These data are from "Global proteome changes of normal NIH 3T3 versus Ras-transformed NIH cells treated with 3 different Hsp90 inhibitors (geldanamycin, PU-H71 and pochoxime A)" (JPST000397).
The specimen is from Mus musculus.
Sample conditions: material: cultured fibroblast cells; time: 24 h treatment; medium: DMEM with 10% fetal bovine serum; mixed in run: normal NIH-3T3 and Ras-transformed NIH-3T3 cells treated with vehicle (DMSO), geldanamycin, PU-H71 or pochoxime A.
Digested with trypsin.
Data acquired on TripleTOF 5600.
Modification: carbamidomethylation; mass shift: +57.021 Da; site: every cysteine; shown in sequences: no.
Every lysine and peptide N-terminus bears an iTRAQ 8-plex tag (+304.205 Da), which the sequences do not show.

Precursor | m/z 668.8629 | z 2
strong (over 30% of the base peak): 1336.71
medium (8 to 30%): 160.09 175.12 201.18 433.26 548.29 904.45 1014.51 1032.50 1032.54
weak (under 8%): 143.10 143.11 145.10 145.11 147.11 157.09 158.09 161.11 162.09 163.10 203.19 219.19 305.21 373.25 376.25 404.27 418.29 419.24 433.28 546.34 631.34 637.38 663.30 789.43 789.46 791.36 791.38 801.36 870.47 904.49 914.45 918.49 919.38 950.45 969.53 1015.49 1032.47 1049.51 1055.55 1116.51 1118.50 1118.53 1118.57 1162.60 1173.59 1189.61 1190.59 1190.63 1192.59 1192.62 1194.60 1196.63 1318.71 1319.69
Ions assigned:
m/z 175.12: y1 +R
m/z 419.24: y3 +ML
m/z 548.29: y4 +E
m/z 663.30: y5 +D
m/z 791.38: y6 +Q
m/z 904.45: y7 +L
m/z 546.34: b2 +QL
m/z 789.43: b4 +QD
m/z 918.49: b5 +E
m/z 1049.51: b6 +M
m/z 1162.60: b7 +L
m/z 158.09: y1-NH3
m/z 1032.50: b6-NH3
m/z 1336.71: prec
m/z 305.21: intact tag
Assignment: QLQDEMLR (confident)
Molecular formula: C49[13C]7H97N16[15N]O18S
Theoretical neutral mass: 1335.7123 Da
Precursor mass error: -0.8 ppm
Bond coverage: 7 of 7
Organism: Mus musculus